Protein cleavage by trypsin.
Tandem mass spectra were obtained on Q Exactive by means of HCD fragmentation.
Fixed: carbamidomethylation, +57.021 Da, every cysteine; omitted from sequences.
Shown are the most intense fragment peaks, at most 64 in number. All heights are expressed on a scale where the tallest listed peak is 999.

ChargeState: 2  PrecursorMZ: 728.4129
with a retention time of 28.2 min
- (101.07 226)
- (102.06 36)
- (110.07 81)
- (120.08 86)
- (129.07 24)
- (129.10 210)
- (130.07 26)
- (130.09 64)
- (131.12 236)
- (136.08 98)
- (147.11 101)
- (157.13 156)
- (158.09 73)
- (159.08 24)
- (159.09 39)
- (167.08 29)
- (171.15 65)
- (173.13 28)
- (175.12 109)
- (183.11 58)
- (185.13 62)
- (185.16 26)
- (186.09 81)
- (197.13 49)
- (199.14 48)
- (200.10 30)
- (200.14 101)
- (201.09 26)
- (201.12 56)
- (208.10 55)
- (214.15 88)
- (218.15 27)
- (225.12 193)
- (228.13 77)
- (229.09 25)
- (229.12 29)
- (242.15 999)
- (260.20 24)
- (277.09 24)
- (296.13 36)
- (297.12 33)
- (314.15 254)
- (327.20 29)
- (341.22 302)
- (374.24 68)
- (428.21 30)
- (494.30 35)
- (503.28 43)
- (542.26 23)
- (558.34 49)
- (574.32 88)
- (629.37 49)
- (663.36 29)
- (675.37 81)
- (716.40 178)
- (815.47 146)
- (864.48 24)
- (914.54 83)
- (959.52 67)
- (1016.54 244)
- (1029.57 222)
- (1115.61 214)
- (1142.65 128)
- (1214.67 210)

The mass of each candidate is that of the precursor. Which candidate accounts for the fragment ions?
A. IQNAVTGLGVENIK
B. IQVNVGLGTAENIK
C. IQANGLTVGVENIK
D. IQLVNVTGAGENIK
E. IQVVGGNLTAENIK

Option: E; peptide: IQVVGGNLTAENIK. Matched ions (b and y): 6 for A, 10 for B, 6 for C, 6 for D and 12 for E.

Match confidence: firm, 99%
Assigned peaks: immonium Q 101.07, immonium E 102.06, y1-H2O 129.10, y1-NH3 130.09, y1 147.11, internal VV-CO 171.15, internal VV 199.14, internal QV-CO 200.14, internal AE 201.09, a2 214.15, b2-NH3 225.12, internal QV 228.13, internal GGN 229.09, b2 242.15, y2 260.20, internal QVV 327.20, b3 341.22, y3 374.24, internal AENI 428.21, y4 503.28, y5 574.32, y6 675.37, y9 959.52, y10 1016.54, y11 1115.61, y12 1214.67